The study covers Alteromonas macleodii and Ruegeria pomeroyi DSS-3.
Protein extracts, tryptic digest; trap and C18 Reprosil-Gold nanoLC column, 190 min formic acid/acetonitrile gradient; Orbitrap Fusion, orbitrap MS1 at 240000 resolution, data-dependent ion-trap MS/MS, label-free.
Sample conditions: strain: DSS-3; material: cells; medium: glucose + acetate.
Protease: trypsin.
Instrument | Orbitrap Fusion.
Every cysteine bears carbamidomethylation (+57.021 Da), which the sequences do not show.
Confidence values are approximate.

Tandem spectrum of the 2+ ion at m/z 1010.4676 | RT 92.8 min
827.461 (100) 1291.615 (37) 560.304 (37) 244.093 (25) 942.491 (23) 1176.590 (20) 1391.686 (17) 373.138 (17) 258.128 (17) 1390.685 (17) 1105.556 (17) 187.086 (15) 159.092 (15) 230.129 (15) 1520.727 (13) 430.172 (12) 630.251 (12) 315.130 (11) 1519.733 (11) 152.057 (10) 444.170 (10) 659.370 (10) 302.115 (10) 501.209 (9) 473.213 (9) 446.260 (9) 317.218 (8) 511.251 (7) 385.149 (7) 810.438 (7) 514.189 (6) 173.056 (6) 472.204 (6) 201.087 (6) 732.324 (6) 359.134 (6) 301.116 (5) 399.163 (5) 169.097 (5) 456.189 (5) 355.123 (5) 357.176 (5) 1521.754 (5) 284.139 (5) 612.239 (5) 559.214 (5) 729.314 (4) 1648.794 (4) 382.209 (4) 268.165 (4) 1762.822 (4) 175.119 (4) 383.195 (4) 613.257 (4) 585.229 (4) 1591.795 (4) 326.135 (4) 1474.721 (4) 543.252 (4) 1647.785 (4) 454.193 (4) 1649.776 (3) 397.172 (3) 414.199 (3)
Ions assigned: y8+ (827.46) | y12+ (1291.62) | y5+ (560.30) | int(NE) (244.09) | y9+ (942.49) | y11+ (1176.59) | y13+ iso1 (1391.69) | int(DGAE) (373.14) | y13+ (1390.69) | y10+ (1105.56) | Imm-W (159.09) | a2+ (230.13) | y14+ iso1 (1520.73) | b4+ (430.17) | b6+ (630.25) | y14+ (1519.73) | y6+ (659.37) | int(WD) (302.12) | b5+ (501.21) | a5+ (473.21) | y4+ (446.26) | y3+ (317.22) | int(PAVNE) (511.25) | y8-NH3+ (810.44) | int(DG) (173.06) | int(AE) (201.09) | int(WDG) (359.13) | int(NEG) (301.12) | int(PA) (169.10) | int(GAEV) (357.18) | b6-H2O+ (612.24) | b7+ (729.31) | y16+ iso1 (1648.79) | int(PAVN) (382.21) | int(PAV) (268.17) | y17+ (1762.82) | int(DPAV) (383.20) | y16+ (1647.79) | int(AVNE) (414.20)
Candidate sequences:
#1 AWDGAEVDAYDPAVNEGLK, probability 99%
Mods: none
Molecular formula: C89H130N22O32
Theoretical neutral mass: 2018.9222 Da
Error: -0.7 ppm
Matched intensity: 77%
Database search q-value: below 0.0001
From protein: Vitamin B12-dependent ribonucleotide reductase (nrdJ, Q5LRJ1)
Residues: 319-337
Order not shown by the fragments: A1-W2, P12-A13, G17-K19